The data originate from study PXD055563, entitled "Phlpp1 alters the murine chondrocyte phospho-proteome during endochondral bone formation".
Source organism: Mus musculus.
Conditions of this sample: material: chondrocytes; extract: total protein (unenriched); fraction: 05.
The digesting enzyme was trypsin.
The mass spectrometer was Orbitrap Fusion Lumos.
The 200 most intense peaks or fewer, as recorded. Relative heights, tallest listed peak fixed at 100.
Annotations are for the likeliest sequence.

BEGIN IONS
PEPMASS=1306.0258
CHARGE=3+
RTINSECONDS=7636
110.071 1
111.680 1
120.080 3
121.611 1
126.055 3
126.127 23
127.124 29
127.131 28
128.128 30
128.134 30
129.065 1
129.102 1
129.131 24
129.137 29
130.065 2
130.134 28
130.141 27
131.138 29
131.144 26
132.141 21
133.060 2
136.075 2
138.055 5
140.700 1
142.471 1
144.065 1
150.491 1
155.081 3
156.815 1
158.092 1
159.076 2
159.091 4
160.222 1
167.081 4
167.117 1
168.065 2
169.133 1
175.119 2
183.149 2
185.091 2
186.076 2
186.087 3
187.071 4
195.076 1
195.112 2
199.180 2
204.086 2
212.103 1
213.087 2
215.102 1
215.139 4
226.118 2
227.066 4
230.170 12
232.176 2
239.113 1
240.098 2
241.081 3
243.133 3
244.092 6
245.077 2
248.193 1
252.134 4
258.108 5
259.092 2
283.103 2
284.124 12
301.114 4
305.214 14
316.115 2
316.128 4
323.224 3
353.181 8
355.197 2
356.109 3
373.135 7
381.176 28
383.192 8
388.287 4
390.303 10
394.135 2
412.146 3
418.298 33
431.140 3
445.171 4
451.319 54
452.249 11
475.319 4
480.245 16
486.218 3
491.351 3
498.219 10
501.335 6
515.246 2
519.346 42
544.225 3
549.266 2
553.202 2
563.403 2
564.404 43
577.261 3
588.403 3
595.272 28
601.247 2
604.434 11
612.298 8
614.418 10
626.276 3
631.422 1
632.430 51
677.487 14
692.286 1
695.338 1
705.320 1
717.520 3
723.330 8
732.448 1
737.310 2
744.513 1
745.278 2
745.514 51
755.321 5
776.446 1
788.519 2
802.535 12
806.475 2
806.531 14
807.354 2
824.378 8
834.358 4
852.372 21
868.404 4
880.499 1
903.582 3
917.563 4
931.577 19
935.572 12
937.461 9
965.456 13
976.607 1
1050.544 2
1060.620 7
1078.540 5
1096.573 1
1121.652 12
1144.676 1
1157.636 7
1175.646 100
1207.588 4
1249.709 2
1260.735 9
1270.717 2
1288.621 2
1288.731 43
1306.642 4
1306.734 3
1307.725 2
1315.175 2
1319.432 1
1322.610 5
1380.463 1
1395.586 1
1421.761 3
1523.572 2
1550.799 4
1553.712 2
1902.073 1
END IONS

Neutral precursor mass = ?
3915.056 Da, calculated as (m/z − 1.00728) × 3.

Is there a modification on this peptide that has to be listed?
Affirmative: a TMTpro tag on the N-terminus and a TMTpro tag on K29.

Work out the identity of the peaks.
y_1	451.319
y_2	564.404
y_3	677.487
y_4	806.531
y_5	935.572
y_6	1121.652
y_7	1249.709
y_9	1421.761
y_10	1550.799
b_1	418.298
b_2	519.346
b_3	632.430
b_4	745.514
b_5	802.535
b_6	931.577
b_7	1060.620
b_8	1175.646
b_9	1288.731
y_4-H2O	788.519
y_5-H2O	917.563
b_2-H2O	501.335
b_3-H2O	614.418
b_8-H2O	1157.636
b_9-H2O	1270.717
a_1	390.303
a_2	491.351
a_3	604.434
a_4	717.520
a_6	903.582
a_9	1260.735
PG internal	155.081
GQ-CO internal	158.092
GE-CO internal	159.076
PP-CO internal	167.117
GQ internal	186.087
GE internal	187.071
PP internal	195.112
VD internal	215.102
TI internal	215.139
ED-H2O internal	227.066
QE-H2O internal	240.098
EE-H2O internal	241.081
EL internal	243.133
DQ internal	244.092
ED internal	245.077
PPG internal	252.134
QE internal	258.108
EE internal	259.092
PGE internal	284.124
DGQ internal	301.114
GEE internal	316.115
WE internal	316.128
DQE internal	373.135
PPGE internal	381.176
PGEV internal	383.192
GEED internal	431.140
WEE internal	445.171
PPGEV internal	480.245
DQEL internal	486.218
PGEVD internal	498.219
PPGEVD internal	595.272
PGEVDQ internal	626.276
W immonium	159.091
tag ion	305.214
reporter	126.127
reporter	127.124
reporter	127.131
reporter	128.128
reporter	128.134
reporter	129.131
reporter	129.137
reporter	130.134
reporter	130.141
reporter	131.138
reporter	131.144
reporter	132.141

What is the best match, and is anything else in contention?
(tmtpro)-LTIIGEEDLPPGEVDQELIEDGQWEEILK(tmtpro) [0.99]

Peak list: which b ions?
b1, b2, b3, b4, b5, b6, b7, b8 and b9.

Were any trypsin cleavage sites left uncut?
The peptide contains none.

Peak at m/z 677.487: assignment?
Peak m/z 677.487 -> y_3: the last 3 residues (ILK), charge 1+.